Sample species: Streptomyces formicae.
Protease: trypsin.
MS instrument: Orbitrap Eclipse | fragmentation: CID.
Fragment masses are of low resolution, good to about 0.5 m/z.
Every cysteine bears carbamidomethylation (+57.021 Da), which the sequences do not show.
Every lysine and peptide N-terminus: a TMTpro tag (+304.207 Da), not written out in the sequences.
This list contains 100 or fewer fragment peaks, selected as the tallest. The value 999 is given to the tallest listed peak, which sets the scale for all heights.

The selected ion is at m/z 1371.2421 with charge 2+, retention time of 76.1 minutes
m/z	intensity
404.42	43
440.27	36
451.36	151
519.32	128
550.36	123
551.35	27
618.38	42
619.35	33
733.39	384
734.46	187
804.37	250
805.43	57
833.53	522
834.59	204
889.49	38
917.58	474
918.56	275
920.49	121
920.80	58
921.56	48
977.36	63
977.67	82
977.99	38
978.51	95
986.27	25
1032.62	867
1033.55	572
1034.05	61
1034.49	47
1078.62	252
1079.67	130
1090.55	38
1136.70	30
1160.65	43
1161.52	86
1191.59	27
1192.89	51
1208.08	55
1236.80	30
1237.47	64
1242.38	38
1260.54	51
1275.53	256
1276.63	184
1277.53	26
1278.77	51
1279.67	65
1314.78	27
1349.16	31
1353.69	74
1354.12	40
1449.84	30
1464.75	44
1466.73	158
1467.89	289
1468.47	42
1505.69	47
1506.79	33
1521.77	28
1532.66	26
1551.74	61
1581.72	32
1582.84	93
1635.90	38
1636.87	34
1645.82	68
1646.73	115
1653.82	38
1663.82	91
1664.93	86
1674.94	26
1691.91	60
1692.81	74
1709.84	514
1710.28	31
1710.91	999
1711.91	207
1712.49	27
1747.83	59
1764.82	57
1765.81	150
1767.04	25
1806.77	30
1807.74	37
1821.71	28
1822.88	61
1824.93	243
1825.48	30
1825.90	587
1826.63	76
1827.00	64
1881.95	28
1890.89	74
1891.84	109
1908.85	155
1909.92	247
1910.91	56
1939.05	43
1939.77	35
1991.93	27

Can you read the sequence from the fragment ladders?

A precursor at m/z 1371.2421 with charge 2+ means a neutral mass of 2740.470 Da.

The y-ion series, read from the C-terminus, with a start of 19.018 (water plus a proton):
y1 451.36: +432.34 = K(+304.21)
y2 550.36: +99.00 = V
y 833.53: +283.17 = possibly P + W (order not shown)
y 920.49: +86.96 = S
y 977.67: +57.18 = G
y 1078.62: +100.95 = T
y 1191.59: +112.97 = L/I
y 1278.77: +87.18 = S
y 1466.73: +187.96 = possibly G + M, or S + T (order not shown)
y 1581.72: +114.99 = D
y 1709.84: +128.12 = possibly Q, or A + G (order not shown)
y 1824.93: +115.09 = D
Gap between the last y ion and the whole peptide (MH+): 916.55 = a stretch that the mass alone does not identify

b-ion series, N-terminus onward, starting at 1.007 (a proton):
b1 404.42: +403.41 = V with the terminal +304.21
b2 519.32: +114.90 = D
b3 618.38: +99.06 = V
b4 733.39: +115.01 = D
b5 804.37: +70.98 = A
b6 917.58: +113.21 = L/I
b7 1032.62: +115.04 = D
b 1160.65: +128.03 = possibly Q, or A + G (order not shown)
b 1275.53: +114.88 = D
b 1663.82: +388.29 = a stretch that the mass alone does not identify
b 1764.82: +101.00 = T
b 1821.71: +56.89 = G
b 1908.85: +87.14 = S

From these steps alone: VDVDALD[128.03]D[187.96]SLTGS[283.17]VK. Read L as L or I.

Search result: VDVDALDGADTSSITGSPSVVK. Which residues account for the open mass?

GA accounts for the 128.03 gap (calc. 128.059).
TS accounts for the 187.96 gap (calc. 188.080).
PSV accounts for the 283.17 gap (calc. 283.153).
Whole peptide: calculated 2740.463 Da, measured 2740.470.

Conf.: near certain, 99%
Fragment ions:
404.42  b1
451.36  y1
519.32  b2
550.36  y2
551.35  y2 isotope
618.38  b3
733.39  b4
734.46  b4 isotope
804.37  b5
805.43  b5 isotope
833.53  y5
834.59  y5 isotope
889.49  a6
917.58  b6
918.56  b6 isotope
920.49  y6
977.67  y7
1032.62  b7
1033.55  b7 isotope
1078.62  y8
1079.67  y8 isotope
1160.65  b9
1191.59  y9
1275.53  b10
1276.63  b10 isotope
1278.77  y10
1449.84  y12-NH3
1466.73  y12
1532.66  b13-H2O
1581.72  y13
1645.82  b14-H2O
1663.82  b14
1664.93  b14 isotope
1691.91  y15-H2O
1692.81  y15-NH3
1709.84  y15
1764.82  b15
1806.77  y16-H2O
1821.71  b16
1824.93  y16
1890.89  b17-H2O
1908.85  b17
1991.93  y18-NH3